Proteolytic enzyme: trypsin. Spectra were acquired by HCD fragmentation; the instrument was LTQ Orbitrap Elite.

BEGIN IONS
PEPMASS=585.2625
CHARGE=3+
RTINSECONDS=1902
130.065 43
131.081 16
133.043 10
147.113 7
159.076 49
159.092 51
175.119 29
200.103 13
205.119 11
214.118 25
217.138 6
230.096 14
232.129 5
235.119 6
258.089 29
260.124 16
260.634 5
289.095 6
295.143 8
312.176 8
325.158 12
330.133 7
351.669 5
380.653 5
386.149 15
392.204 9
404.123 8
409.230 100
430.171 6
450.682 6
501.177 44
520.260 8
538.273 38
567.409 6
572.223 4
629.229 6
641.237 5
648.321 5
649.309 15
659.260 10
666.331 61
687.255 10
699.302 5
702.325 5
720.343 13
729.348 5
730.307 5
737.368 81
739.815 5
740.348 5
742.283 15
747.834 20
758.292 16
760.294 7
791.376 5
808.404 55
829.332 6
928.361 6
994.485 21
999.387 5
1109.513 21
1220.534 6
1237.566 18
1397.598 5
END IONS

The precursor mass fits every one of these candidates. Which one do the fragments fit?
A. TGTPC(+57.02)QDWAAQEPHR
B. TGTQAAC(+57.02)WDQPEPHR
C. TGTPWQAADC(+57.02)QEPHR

(A)
b and y ions matched: 17 for A, 8 for B and 11 for C.

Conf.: 99%
Ion assignments:
mz,ion
131.081,a2+
133.043,immonium C(cam)
159.076,b2+
159.092,immonium W
175.119,y1+
200.103,int AQ
205.119,y3++
230.096,int PC(+57.02)-CO
232.129,a3+
235.119,int PH
258.089,int PC(+57.02)
260.124,b3+
260.634,y4-H2O++
289.095,int C(+57.02)Q
312.176,y2+
325.158,y5-NH3++
386.149,int PC(+57.02)Q
392.204,y3-NH3+
404.123,int C(+57.02)QD
409.230,y3+
430.171,int QDW
501.177,int PC(+57.02)QD
520.260,y4-H2O+
538.273,y4+
648.321,y5-H2O+
649.309,y5-NH3+
666.331,y5+
687.255,int PC(+57.02)QDW
699.302,y11++
720.343,y6-NH3+
737.368,y6+
742.283,b7-H2O+
747.834,y12++
758.292,int PC(+57.02)QDWA
760.294,b7+
791.376,y7-NH3+
808.404,y7+
928.361,b8-H2O+
994.485,y8+
1109.513,y9+
1220.534,y10-NH3+
1237.566,y10+
1397.598,y11+